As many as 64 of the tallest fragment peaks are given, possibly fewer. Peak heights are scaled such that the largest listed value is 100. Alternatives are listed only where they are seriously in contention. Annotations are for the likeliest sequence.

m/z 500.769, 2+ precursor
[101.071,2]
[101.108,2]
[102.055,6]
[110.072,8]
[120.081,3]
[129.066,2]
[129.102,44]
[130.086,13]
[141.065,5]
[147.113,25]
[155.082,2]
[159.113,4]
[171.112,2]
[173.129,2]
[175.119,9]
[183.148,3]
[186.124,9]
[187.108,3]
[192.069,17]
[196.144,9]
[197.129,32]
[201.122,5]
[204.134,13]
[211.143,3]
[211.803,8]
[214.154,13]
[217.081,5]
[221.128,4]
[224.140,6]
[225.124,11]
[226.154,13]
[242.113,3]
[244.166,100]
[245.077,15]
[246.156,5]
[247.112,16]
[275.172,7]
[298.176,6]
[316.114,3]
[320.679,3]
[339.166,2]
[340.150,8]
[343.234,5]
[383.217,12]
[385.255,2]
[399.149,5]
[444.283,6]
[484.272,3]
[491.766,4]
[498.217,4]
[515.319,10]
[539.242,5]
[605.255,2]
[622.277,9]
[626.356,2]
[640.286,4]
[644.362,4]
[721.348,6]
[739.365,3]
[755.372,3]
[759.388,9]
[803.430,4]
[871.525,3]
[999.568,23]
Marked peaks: y1 = 147.11; y2 = 244.17; y3 = 343.23; y4 = 444.28; y5 = 515.32; y6 = 644.36; y7 = 759.39; y1-18 = 129.10; y1-17 = 130.09; y2-18 = 226.15; y6-18 = 626.36; b2-18 = 224.14; b2-17 = 225.12; b3-18 = 339.17; b3-17 = 340.15; b5-18 = 539.24; b7-18 = 739.37; a1 = 101.07; a2 = 214.15; prec-18^2 = 491.77; int(TV-28) = 173.13; int(VP) = 197.13; int(TV) = 201.12; int(DE-28) = 217.08; int(DE) = 245.08; int(TVP) = 298.18; int(DEA) = 316.11; immonium K = 101.11; immonium E = 102.06
Suggested sequence: QLDEATVPK
Match probability: 99%
Other candidates: nothing close
Modifications: none
Calculated mass: 999.5237 Da
Intensity explained: 63%
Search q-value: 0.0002
Taxon: Bacillus subtilis
Precursor neutral mass: 999.523 Da
Order not shown by the fragments: Q1-L2

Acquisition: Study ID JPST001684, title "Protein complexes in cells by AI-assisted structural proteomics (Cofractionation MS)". Species of origin: Bacillus subtilis subsp. subtilis str. 168. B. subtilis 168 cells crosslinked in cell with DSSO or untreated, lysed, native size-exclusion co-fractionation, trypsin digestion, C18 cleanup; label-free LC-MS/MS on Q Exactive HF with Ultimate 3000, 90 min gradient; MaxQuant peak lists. Recorded for this sample: strain: 168. Cleavage enzyme: trypsin.